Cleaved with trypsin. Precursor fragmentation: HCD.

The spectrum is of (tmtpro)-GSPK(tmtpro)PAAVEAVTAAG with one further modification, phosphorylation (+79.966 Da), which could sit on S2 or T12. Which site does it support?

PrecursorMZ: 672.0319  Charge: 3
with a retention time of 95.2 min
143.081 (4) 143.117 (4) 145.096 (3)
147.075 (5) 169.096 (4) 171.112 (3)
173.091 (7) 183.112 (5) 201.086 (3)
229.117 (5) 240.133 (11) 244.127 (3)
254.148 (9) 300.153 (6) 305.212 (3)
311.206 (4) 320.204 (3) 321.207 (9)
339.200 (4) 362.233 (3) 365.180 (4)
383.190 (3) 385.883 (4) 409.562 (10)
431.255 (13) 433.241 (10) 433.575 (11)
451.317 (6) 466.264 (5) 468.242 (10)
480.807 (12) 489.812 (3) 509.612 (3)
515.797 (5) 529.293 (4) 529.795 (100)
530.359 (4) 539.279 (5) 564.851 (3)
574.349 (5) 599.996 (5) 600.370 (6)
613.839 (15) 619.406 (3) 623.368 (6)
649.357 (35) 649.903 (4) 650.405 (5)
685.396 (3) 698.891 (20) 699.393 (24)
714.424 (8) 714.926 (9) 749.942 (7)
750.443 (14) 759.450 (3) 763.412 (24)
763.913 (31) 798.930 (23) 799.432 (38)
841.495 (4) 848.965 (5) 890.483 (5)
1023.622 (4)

S2 is the site: (tmtpro)-GS(ph)PK(tmtpro)PAAVEAVTAAG. It is S2, and not T12, that fits b4(2+) at 529.795, b7(2+) at 649.357 and b9(2+) at 763.412.

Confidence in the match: 0.99
Assigned peaks: 147.075 is y2, 362.233 is b1, 529.795 is b4(2+), 613.839 is b6(2+), 649.357 is b7(2+), 698.891 is b8(2+), 763.412 is b9(2+), 798.930 is b10(2+), 431.255 is b2-H3PO4, 480.807 is b4-H3PO4(2+), 564.851 is b6-H3PO4(2+), 600.370 is b7-H3PO4(2+), 649.903 is b8-H3PO4(2+), 714.424 is b9-H3PO4(2+), 749.942 is b10-H3PO4(2+), 890.483 is b12-NH3(2+), 143.081 is internal AA, 143.117 is internal AV-CO, 145.096 is internal TA-CO, 169.096 is internal PA, 171.112 is internal AV, 173.091 is internal TA, 201.086 is internal EA, 229.117 is internal VE, 240.133 is internal PAA, 244.127 is internal TAA, 300.153 is internal AVE, 339.200 is internal PAAV, 468.242 is internal PAAVE, 530.359 is internal PK(tmtpro), 539.279 is internal PAAVEA, 305.212 is cleaved tag, 650.405 is b8-H3PO4(2+) M+1, 699.393 is b8(2+) M+1, 714.926 is b9-H3PO4(2+) M+1, 763.913 is b9(2+) M+1, 799.432 is b10(2+) M+1